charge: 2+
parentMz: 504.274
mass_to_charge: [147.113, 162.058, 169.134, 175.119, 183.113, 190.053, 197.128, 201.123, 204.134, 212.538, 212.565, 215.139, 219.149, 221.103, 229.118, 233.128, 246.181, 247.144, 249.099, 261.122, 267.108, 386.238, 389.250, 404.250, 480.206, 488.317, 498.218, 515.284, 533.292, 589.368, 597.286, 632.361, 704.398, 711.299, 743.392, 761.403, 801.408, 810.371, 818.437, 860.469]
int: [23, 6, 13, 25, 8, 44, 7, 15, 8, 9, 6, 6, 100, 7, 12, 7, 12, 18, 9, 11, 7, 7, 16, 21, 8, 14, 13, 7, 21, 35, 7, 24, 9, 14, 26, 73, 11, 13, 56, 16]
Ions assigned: 147.11 -> y1; 183.11 -> internal TV-H2O; 201.12 -> internal TV; 219.15 -> a2; 229.12 -> internal VE; 246.18 -> y2; 247.14 -> b2; 386.24 -> y4-H2O; 404.25 -> y4; 515.28 -> y5-H2O; 533.29 -> y5; 632.36 -> y6; 743.39 -> y7-H2O; 761.40 -> y7; 860.47 -> y8
Putative peptide: FVEVEGTVK
ID confidence: very high, 99%
Mods: none
Calculated mass: 1006.5335 Da
Bond coverage: 7 of 8
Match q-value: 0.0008
Protein match: Acetyl-CoA carboxylase 1 (ACACA, Q13085)
Location: 2252-2260
Taxon: Homo sapiens
Neutral mass: 1006.533 Da

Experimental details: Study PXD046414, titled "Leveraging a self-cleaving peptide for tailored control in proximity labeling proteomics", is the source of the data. The sample was obtained from Homo sapiens. The sample: material: cells; extract: streptavidin pull-down of biotinylated proteins. Proteolysis was carried out with trypsin. The mass spectrometer was Q Exactive HF. Where isotope peaks gave a fragment's charge, it was converted to its singly charged m/z.